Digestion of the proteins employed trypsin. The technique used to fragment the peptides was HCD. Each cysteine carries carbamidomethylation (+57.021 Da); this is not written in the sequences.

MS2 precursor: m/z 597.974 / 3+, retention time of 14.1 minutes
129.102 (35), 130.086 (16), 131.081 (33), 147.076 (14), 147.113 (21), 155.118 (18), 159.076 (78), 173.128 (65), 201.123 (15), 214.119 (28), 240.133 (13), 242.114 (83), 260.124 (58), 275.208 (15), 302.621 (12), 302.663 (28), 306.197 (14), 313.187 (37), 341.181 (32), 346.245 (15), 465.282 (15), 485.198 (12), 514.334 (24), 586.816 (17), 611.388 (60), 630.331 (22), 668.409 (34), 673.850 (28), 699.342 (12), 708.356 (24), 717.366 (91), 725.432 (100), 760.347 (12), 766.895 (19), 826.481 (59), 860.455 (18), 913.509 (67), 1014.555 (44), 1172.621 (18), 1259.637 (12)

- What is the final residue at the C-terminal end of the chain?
  K (lysine).

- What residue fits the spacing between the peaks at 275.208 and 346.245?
  The peaks are 71.037 apart, matching alanine (A) with residue mass 71.037.

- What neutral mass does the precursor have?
  Taking the proton mass 1.00728 off the m/z and then multiplying by 3 gives 1790.900 Da.

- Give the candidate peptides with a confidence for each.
  TGTVSSSGTTSTGGPPAAKK - 0.99

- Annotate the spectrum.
  y1 +K	147.11
y2 +K	275.21
y3 +A	346.25
y5 +PA	514.33
y6 +P	611.39
y6++	306.20
y7 +G	668.41
y8 +G	725.43
y9 +T	826.48
y10 +S	913.51
y11 +T	1014.56
y13 +GT	1172.62
y13++	586.82
y14++ +S	630.33
y15++ +S	673.85
y16++ +S	717.37
y17++ +V	766.90
b2 +TG	159.08
b3 +T	260.12
y1-H2O	129.10
y1-NH3	130.09
y16-H2O++	708.36
b3-H2O	242.11
b4-H2O	341.18
b9-H2O	760.35
a2	131.08
internal TV-CO	173.13
internal TV	201.12
internal PAA	240.13
internal PPAAK	465.28

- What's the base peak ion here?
  m/z 725.432, ion y8, the last 8 residues (GGPPAAKK), charge 1+.

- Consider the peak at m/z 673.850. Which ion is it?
  The peak at m/z 673.850 is assigned to y15++, which represents the last 15 residues (SSGTTSTGGPPAAKK), charge 2+.

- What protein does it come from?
  Splicing factor 3b subunit 2 (EmuJ_000523600, A0A068Y0G3), residues 634 to 653.